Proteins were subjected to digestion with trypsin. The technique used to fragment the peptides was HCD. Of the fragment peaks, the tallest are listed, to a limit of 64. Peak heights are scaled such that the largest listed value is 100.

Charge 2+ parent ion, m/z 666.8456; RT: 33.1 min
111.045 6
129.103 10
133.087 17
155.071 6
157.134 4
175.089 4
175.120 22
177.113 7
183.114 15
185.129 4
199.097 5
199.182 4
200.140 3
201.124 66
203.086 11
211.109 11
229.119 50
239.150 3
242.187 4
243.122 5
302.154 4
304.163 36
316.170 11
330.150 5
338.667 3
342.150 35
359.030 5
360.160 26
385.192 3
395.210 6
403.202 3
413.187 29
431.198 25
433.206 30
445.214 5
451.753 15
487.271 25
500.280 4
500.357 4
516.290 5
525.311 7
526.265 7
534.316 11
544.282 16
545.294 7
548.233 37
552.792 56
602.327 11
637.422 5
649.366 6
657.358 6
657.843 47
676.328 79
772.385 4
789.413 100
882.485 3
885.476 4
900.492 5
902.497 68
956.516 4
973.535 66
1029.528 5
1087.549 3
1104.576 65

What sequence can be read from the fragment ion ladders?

Precursor at m/z 666.8456 and 2+, hence neutral mass 1331.677 Da.

Stepping through the y ions from the C-terminus, beginning from water plus a proton (19.018):
y1 175.120: +156.102 = R
y2 304.163: +129.043 = E
y3 433.206: +129.043 = E
y4 548.233: +115.027 = D
y5 676.328: +128.095 = K
y6 789.413: +113.085 = L/I
y7 902.497: +113.084 = L/I
y8 973.535: +71.038 = A
y9 1104.576: +131.041 = M
From the last y ion to the intact peptide (MH+): 228.11 = a mass that would fit D + L/I, or E + V, or M + P

b series from the N-terminal end, starting value H+ (1.007):
b2 229.119: +228.112 = a mass that would fit D + L/I, or E + V, or M + P
b3 360.160: +131.041 = M
b4 431.198: +71.038 = A
b5 544.282: +113.084 = L/I
b 900.492: +356.210 = unidentified residues
b 1029.528: +129.036 = E
Mass difference, last b ion to MH+ minus H2O: 285.15 = a mass that would fit E + R, or V + W

Together the steps give (228.112 Da)MALLKDEER, with each open stretch written as its mass. Mass does not tell L from I, so L stands for either.

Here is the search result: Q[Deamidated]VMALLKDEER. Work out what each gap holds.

Q[Deamidated]V accounts for the 228.112 gap (calc. 228.111).
The whole peptide comes to 1331.676 Da, against 1331.677 measured.

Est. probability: 99%
Peak annotations: 175.12 (y1); 304.16 (y2); 433.21 (y3); 548.23 (y4); 676.33 (y5); 338.67 (y5++); 789.41 (y6); 395.21 (y6++); 902.50 (y7); 451.75 (y7++); 973.54 (y8); 487.27 (y8++); 1104.58 (y9); 552.79 (y9++); 602.33 (y10++); 229.12 (b2); 360.16 (b3); 431.20 (b4); 544.28 (b5); 900.49 (b8); 1029.53 (b9); 772.39 (y6-NH3); 885.48 (y7-NH3); 956.52 (y8-NH3); 1087.55 (y9-NH3); 211.11 (b2-H2O); 342.15 (b3-H2O); 413.19 (b4-H2O); 882.49 (b8-H2O); 201.12 (a2); 403.20 (a4); 516.29 (a5); 657.84 (precursor-H2O++); 157.13 (internal-AL-CO); 175.09 (internal-MA-CO); 185.13 (internal-AL); 203.09 (internal-MA); 242.19 (internal-LK); 302.15 (internal-VMA); 316.17 (internal-MAL)